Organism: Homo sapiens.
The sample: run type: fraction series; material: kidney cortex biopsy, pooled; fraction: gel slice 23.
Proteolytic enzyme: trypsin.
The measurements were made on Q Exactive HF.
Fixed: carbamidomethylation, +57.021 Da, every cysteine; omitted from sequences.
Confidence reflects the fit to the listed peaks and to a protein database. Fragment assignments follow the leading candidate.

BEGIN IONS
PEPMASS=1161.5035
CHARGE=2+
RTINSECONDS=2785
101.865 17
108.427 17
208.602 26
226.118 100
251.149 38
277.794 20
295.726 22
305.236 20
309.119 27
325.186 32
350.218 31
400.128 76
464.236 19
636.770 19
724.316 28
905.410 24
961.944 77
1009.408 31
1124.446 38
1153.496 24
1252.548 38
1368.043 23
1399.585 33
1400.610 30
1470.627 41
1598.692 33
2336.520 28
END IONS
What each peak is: y8 = 1009.408; y9 = 1124.446; y10 = 1252.548; y11 = 1399.585; y12 = 1470.627; y13 = 1598.692; y16++ = 961.944; b3 = 400.128; b6 = 724.316; b8-H2O = 905.410; QP internal = 226.118; PQV internal = 325.186
Hits:
1. [Gln->pyro-Glu]-QCQPQVQAFKDCMSEQQAR	0.90
PTMs: cyclisation to pyroglutamate on the N-terminus; Molecular formula: C94H148N30O33S3; Calculated mass: 2320.9987 Da; Precursor mass error: -2.7 ppm; Explained intensity: 60%; Bond coverage: 7 of 18; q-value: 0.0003; From protein: Cytochrome c oxidase assembly factor 4 homolog, mitochondrial (COA4, Q9NYJ1); Species: Homo sapiens; Observed mass: 2320.992 Da